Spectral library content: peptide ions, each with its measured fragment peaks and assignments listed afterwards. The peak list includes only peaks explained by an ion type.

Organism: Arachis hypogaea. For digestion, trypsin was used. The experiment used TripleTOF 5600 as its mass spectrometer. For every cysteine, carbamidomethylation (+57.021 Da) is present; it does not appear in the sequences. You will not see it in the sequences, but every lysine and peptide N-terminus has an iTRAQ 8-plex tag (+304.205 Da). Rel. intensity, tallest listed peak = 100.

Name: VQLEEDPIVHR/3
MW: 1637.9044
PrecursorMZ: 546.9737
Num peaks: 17
110.07 39 imm. H
158.09 12 y1-NH3
295.15 19 y2-NH3
311.19 11 y5 2+
312.17 8 y2
342.13 5 int. EDP
360.20 7 y6-NH3 2+
404.28 37 b1
411.25 34 y3
524.33 6 y4
532.34 41 b2
621.39 100 y5
645.42 15 b3
736.40 7 y6
865.44 6 y7
994.50 6 y8
1018.55 8 b6
Probability: 0.99

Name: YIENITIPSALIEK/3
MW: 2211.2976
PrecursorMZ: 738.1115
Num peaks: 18
136.07 16 imm. Y
256.13 29 int. PSA
369.21 24 int. IPSA
451.32 67 y1
468.27 75 b1
531.33 5 y7 2+
553.36 6 a2
562.35 10 y2-H2O
580.36 100 y2
581.36 31 b2
693.45 24 y3
806.53 13 y4
824.45 22 b4
937.53 15 b5
1020.57 22 b6-H2O
1021.55 13 b6-NH3
1038.58 19 b6
1061.65 33 y7
Probability: 0.99

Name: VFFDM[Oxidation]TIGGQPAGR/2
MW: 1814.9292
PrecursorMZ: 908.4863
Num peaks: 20
376.28 4 a1
383.20 4 y4-NH3
400.23 8 y4
404.28 22 b1
511.27 1 y5-NH3
523.36 2 a2
551.35 7 b2
642.34 6 y7
670.41 1 a3
698.42 3 b3
755.42 6 y8
813.43 3 b4
856.47 4 y9
899.97 2 prec-NH3 2+
1003.51 2 y10
1118.53 1 y11
1201.60 4 y12-CH4SO
1412.65 3 y13
1416.73 2 b10
1815.96 100 prec
Probability: 0.99